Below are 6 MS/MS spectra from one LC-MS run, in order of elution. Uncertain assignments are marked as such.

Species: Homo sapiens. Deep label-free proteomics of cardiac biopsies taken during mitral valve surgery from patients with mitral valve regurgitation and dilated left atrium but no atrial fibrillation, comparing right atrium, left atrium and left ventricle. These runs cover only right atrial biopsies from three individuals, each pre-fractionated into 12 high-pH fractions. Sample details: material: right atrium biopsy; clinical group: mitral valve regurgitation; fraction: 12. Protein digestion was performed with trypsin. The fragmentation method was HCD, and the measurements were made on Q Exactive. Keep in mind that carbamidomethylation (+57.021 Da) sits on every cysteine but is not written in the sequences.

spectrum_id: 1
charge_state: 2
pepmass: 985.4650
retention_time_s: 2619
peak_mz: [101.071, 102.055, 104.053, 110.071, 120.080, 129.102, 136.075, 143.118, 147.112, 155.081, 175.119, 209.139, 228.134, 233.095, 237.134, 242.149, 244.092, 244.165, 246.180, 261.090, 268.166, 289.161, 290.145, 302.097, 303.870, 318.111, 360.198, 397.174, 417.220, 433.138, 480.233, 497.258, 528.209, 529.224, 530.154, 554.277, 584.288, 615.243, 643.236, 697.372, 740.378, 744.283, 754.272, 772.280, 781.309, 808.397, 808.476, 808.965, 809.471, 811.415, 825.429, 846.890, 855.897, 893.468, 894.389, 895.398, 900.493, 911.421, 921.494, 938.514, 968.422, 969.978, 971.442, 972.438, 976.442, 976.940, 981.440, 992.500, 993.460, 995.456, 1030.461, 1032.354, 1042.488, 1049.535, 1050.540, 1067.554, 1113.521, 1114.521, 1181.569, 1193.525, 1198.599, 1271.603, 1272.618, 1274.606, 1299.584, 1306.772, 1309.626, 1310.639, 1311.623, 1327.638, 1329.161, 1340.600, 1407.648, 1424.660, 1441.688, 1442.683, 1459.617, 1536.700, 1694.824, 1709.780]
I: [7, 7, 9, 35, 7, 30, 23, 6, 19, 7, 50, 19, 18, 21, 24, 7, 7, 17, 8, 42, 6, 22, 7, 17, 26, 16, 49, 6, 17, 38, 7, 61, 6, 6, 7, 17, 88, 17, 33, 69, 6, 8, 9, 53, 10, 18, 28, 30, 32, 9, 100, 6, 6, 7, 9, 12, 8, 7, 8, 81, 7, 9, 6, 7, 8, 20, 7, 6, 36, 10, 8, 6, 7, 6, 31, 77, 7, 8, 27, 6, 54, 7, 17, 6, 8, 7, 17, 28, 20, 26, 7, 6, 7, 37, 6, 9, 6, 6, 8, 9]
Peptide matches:
1. MEGDLN[Deamidated]EIEIQLSHANR (90%)
Chemical formula: C81H132N24O31S; Bonds covered: 12 of 16; Organism: Homo sapiens
Fragment matches: 101.071 is immonium Q | 102.055 is immonium E | 104.053 is immonium M | 110.071 is immonium H | 175.119 is y1 | 233.095 is a2 | 242.149 is IQ internal | 261.090 is b2 | 289.161 is y2 | 302.097 is EGD internal | 318.111 is b3 | 360.198 is y3 | 433.138 is b4 | 480.233 is y4-17 | 497.258 is y4 | 528.209 is b5-18 | 584.288 is y5 | 643.236 is b6-18 | 697.372 is y6 | 772.280 is b7-18 | 808.397 is y7-17 | 825.429 is y7 | 921.494 is y8-17 | 938.514 is y8 | 1050.540 is y9-17 | 1067.554 is y9

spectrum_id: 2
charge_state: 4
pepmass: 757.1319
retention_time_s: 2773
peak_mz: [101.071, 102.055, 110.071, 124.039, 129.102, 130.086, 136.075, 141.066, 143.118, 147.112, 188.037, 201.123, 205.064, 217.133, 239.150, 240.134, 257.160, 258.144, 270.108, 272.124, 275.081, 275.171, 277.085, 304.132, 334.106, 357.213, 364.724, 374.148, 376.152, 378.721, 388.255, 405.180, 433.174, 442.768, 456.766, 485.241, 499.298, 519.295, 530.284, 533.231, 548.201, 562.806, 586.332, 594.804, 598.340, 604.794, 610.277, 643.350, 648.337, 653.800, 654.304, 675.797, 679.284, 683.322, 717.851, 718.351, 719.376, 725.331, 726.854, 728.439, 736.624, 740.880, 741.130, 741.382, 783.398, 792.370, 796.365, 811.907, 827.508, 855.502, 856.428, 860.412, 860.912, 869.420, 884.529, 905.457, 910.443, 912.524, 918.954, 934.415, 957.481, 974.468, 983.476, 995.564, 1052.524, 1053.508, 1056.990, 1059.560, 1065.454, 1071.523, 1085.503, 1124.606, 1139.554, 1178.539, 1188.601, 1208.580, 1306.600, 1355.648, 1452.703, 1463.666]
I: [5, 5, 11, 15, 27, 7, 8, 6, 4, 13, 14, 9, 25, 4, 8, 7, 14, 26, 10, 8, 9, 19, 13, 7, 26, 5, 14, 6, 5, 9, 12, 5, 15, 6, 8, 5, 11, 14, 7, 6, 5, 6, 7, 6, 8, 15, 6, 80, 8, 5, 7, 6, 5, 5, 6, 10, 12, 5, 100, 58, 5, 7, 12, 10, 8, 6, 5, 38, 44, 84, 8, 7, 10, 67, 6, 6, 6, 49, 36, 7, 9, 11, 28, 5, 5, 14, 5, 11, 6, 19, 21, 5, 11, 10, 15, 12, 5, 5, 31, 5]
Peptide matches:
1. VRSGVSGIVGM[Oxidation]EVDGLPFHNTHAEMIQK as its M+1 isotope (99%)
Chemical formula: C130H210N38O41S2; Bonds covered: 23 of 27; Organism: Homo sapiens
Fragment matches: 101.071 is immonium Q | 102.055 is immonium E | 110.071 is immonium H | 129.102 is y1-18 | 130.086 is y1-17 | 147.112 is y1 | 205.064 is GM[Oxidation] internal | 239.150 is b2-17 | 257.160 is y2-18 | 258.144 is y2-17 | 272.124 is VDG internal | 275.171 is y2 | 277.085 is M[Oxidation]E internal | 304.132 is VGM[Oxidation] internal | 334.106 is GM[Oxidation]E internal | 357.213 is VSGI internal | 376.152 is M[Oxidation]EV internal | 378.721 is b8^2+ | 388.255 is y3 | 433.174 is VGM[Oxidation]E internal | 456.766 is b10^2+ | 499.298 is b5 | 519.295 is y4 | 530.284 is b11^2+ | 586.332 is b6 | 594.804 is b12^2+ | 604.794 is y10^2+ | 643.350 is b7 | 648.337 is y5 | 717.851 is y12-18^2+ | 718.351 is y12-18^2+ isotope | 719.376 is y6 | 726.854 is y12^2+ | 740.880 is precursor-64^4+ | 741.130 is precursor-64^4+ isotope | 741.382 is precursor-64^4+ 2nd isotope | 783.398 is y13^2+ | 811.907 is y14^2+ | 827.508 is a9 | 855.502 is b9 | 856.428 is y7 | 860.412 is y15-18^2+ | 860.912 is y15-17^2+ | 869.420 is y15^2+ | 884.529 is a10 | 910.443 is y16-17^2+ | 912.524 is b10 | 918.954 is y16^2+ | 957.481 is y8 | 974.468 is y17-18^2+ | 983.476 is y17^2+ | 995.564 is b11-64 | 1053.508 is y9-18 | 1056.990 is y18^2+ | 1059.560 is b11 | 1071.523 is y9 | 1085.503 is y19^2+ | 1124.606 is b12-64 | 1188.601 is b12 | 1208.580 is y10 | 1355.648 is y11 | 1452.703 is y12

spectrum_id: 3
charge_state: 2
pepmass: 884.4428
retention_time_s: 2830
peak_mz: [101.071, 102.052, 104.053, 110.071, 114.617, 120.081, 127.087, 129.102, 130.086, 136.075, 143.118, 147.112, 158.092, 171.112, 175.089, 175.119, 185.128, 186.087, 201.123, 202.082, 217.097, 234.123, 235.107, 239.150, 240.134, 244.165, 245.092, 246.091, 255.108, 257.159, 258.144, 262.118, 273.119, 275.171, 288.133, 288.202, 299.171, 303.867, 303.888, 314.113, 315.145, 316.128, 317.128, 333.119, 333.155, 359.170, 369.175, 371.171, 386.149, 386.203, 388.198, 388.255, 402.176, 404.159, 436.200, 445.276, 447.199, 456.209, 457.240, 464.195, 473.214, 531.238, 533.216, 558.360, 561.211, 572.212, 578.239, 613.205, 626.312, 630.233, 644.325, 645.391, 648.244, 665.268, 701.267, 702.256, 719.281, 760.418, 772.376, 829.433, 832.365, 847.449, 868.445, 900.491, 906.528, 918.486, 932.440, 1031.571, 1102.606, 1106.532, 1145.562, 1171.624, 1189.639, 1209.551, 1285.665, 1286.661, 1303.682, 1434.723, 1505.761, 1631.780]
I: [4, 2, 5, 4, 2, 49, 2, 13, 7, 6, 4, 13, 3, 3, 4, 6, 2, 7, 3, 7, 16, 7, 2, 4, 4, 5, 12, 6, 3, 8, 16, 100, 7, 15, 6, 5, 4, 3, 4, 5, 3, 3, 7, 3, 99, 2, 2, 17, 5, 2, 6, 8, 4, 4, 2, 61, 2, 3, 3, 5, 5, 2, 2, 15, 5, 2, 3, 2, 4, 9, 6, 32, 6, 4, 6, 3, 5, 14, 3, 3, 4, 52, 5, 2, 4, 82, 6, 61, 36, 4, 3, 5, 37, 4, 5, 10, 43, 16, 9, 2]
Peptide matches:
1. FNAMNSALASDSIGLQK as its M+1 isotope (99%)
Chemical formula: C75H123N21O26S; Bonds covered: 15 of 16; Organism: Homo sapiens
Fragment matches: 101.071 is immonium Q | 104.053 is immonium M | 120.081 is immonium F | 129.102 is y1-18 | 130.086 is y1-17 | 143.118 is IG-28 internal | 147.112 is y1 | 158.092 is NA-28 internal | 171.112 is IG internal | 185.128 is AL internal | 186.087 is NA internal | 201.123 is SI internal | 202.082 is NS internal | 234.123 is a2 | 245.092 is b2-17 | 246.091 is MN internal | 255.108 is NSA-18 internal | 257.159 is y2-18 | 258.144 is y2-17 | 262.118 is b2 | 273.119 is NSA internal | 275.171 is y2 | 299.171 is GLQ internal | 315.145 is b3-18 | 316.128 is b3-17 | 317.128 is NAM internal | 333.119 is MNS internal | 333.155 is b3 | 386.203 is NSAL internal | 388.255 is y3 | 404.159 is AMNS internal | 436.200 is a4 | 445.276 is y4 | 464.195 is b4 | 558.360 is y5 | 561.211 is b5-17 | 578.239 is b5 | 645.391 is y6 | 648.244 is b6-17 | 665.268 is b6 | 719.281 is b7-17 | 760.418 is y7 | 829.433 is y8-18 | 832.365 is b8-17 | 847.449 is y8 | 918.486 is y9 | 1031.571 is y10 | 1102.606 is y11 | 1171.624 is y12-18 | 1189.639 is y12 | 1285.665 is y13-18 | 1286.661 is y13-17 | 1303.682 is y13 | 1434.723 is y14 | 1505.761 is y15

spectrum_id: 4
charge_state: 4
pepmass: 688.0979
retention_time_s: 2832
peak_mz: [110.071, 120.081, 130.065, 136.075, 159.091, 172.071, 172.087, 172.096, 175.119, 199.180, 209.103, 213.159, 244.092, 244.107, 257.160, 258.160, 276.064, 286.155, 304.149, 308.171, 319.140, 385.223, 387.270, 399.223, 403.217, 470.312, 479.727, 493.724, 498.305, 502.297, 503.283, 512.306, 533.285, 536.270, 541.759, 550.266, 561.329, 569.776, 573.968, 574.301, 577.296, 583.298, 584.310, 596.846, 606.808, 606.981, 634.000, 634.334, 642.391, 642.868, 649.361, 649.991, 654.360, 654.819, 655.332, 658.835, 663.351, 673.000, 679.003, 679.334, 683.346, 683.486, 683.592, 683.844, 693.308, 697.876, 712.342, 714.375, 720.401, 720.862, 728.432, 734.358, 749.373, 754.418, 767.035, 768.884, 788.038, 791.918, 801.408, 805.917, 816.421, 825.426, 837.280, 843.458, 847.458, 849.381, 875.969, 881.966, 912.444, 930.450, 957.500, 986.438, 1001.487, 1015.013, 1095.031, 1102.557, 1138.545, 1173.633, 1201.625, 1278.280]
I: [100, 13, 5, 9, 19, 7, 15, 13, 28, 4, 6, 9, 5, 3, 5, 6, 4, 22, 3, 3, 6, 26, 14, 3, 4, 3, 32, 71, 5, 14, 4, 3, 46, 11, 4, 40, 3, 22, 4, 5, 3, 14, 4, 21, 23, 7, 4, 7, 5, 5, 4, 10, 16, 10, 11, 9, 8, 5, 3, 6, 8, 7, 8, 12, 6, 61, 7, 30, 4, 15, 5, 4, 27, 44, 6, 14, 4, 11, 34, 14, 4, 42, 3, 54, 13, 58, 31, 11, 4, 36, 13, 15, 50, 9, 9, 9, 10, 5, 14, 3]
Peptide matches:
1. RNFTSAGDHIIIDGLHAESPDDLVR as its M+1 isotope (99%)
Chemical formula: C118H186N36O40; Bonds covered: 16 of 24; Organism: Homo sapiens
Fragment matches: 110.071 is immonium H | 120.081 is immonium F | 175.119 is y1 | 209.103 is HA internal | 213.159 is LV internal | 244.092 is AGD internal | 257.160 is y2-17 | 308.171 is GLH internal | 387.270 is y3 | 399.223 is IIDG internal | 493.724 is b9^2+ | 502.297 is y4 | 550.266 is b10^2+ | 569.776 is y10^2+ | 583.298 is b16^3+ | 606.808 is b11^2+ | 606.981 is b17^3+ | 634.000 is y17^3+ | 634.334 is y17^3+ isotope | 649.991 is b18^3+ | 663.351 is b12^2+ | 679.003 is b19^3+ | 679.334 is b19^3+ isotope | 683.346 is precursor-18^4+ | 683.592 is precursor-17^4+ | 683.844 is precursor-17^4+ isotope | 712.342 is y13^2+ | 714.375 is y6 | 720.862 is b13^2+ | 734.358 is b7 | 749.373 is b14^2+ | 768.884 is y14^2+ | 788.038 is b22^3+ | 801.408 is y7 | 805.917 is b15^2+ | 816.421 is y15-18^2+ | 825.426 is y15^2+ | 849.381 is b8 | 881.966 is y16^2+ | 912.444 is y8-18 | 930.450 is y8 | 986.438 is b9 | 1001.487 is y9 | 1138.545 is y10

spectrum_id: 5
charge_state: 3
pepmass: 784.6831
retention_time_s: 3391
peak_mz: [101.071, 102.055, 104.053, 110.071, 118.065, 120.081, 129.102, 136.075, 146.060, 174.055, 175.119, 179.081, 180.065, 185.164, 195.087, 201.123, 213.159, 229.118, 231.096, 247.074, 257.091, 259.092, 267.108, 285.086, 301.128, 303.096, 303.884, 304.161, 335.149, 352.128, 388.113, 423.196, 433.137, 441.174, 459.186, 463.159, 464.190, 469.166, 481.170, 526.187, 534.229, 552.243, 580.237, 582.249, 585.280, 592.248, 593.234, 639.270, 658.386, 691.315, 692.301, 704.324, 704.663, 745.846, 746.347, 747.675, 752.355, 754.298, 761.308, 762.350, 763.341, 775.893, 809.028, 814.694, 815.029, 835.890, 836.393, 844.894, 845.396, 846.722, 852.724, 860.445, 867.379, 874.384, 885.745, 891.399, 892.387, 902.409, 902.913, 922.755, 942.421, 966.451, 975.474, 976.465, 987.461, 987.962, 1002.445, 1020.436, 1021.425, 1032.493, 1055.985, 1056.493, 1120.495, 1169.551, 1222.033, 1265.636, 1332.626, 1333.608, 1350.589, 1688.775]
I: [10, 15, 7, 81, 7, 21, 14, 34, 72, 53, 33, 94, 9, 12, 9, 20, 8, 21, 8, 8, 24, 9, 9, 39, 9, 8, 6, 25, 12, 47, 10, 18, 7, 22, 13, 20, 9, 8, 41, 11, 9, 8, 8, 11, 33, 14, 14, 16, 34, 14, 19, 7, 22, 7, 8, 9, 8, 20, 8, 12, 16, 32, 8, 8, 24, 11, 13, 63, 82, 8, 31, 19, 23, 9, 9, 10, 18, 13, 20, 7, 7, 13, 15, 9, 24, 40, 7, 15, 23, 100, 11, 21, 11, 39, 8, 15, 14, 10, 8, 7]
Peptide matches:
1. MDADLSQLQTEVEEAVQ[Deamidated]ECR (85%)
2. none of these (15%)
Chemical formula: C94H154N26O40S2; Bonds covered: 14 of 19; Organism: Homo sapiens
Fragment matches: 101.071 is immonium Q | 102.055 is immonium E | 104.053 is immonium M | 175.119 is y1 | 247.074 is b2 | 335.149 is y2 | 433.137 is b4 | 464.190 is y3 | 552.243 is y9-17^2+ | 593.234 is y4 | 692.301 is y5 | 761.308 is b7 | 763.341 is y6 | 874.384 is b8 | 892.387 is y7 | 1002.445 is b9 | 1021.425 is y8 | 1120.495 is y9 | 1350.589 is y11

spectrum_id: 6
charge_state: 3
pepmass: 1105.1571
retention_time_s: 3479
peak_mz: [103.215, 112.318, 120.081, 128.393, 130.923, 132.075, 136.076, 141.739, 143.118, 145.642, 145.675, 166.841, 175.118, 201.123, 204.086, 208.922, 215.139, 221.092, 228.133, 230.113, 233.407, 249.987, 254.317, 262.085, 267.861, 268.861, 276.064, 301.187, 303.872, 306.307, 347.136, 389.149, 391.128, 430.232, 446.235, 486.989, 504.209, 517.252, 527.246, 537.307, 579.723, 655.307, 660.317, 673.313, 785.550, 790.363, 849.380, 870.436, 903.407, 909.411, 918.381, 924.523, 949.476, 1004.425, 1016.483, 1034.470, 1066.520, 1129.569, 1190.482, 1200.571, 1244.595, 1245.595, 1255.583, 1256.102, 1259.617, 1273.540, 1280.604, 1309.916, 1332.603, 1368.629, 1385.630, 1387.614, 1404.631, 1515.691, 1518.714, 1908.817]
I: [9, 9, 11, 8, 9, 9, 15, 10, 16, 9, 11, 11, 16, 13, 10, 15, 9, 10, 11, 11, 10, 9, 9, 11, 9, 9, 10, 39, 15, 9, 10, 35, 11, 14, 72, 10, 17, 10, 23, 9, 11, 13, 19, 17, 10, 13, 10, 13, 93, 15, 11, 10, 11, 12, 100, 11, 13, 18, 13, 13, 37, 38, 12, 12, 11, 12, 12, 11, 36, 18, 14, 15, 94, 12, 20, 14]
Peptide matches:
1. ATDGSLQSEDWTLNM[Oxidation]EICDIINETEEGPK as its M+2 isotope (80%)
2. ATDGSLQSEDWTLN[Deamidated]M[Oxidation]EICDIINETEEGPK as its M+1 isotope (10%)
Organism: Homo sapiens
Fragment matches (best match): 301.187 is y3 | 389.149 is ICD internal | 391.128 is NM[Oxidation]E internal | 430.232 is y4 | 504.209 is LNM[Oxidation]E internal | 527.246 is b6-18 | 655.307 is b7-18 | 660.317 is y6 | 673.313 is b7 | 903.407 is y8 | 1004.425 is b10 | 1016.483 is y9 | 1129.569 is y10 | 1190.482 is b11 | 1244.595 is y11 | 1245.595 is y11 isotope | 1273.540 is b12-18 | 1387.614 is b13-17 | 1404.631 is b13